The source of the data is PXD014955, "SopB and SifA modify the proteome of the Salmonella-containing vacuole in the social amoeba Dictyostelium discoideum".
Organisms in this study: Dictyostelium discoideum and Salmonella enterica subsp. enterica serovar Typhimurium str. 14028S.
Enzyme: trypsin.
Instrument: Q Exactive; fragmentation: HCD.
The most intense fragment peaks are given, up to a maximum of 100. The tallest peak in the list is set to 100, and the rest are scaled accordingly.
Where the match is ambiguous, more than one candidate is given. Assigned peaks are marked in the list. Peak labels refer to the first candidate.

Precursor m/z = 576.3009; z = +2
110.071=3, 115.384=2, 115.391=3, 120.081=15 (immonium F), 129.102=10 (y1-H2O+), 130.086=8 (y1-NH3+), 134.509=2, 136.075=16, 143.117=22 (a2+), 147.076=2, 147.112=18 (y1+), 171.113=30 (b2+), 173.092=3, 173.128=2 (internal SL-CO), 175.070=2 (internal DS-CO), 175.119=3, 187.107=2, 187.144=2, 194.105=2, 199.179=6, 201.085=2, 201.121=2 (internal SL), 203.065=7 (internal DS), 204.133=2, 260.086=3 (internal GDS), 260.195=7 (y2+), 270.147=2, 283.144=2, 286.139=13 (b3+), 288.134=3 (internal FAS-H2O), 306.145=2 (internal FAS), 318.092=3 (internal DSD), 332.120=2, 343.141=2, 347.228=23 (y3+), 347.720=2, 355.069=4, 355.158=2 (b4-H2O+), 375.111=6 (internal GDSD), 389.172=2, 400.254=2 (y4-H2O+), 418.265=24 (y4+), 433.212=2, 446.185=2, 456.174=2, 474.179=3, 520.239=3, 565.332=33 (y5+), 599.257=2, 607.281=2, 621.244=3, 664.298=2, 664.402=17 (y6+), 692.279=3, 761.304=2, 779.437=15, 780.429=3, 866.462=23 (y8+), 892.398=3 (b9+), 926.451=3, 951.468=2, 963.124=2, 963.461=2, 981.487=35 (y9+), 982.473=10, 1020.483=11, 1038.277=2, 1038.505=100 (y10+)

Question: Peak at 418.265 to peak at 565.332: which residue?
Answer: The gap comes to 147.067. The residue that fits is phenylalanine (F), residue mass 147.068.

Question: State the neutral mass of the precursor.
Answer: 1150.587 Da, obtained as 2 × (m/z − 1.00728).

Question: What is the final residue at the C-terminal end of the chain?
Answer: Lysine (K).

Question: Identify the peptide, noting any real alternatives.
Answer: {"IGDSDVFASLK": "near certain, 99%"}

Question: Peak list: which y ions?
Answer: y1, y2, y3, y4, y5, y6, y8, y9 and y10.

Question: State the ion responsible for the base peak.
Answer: It is y10+ at m/z 1038.505: the last 10 residues (GDSDVFASLK), charge 1+.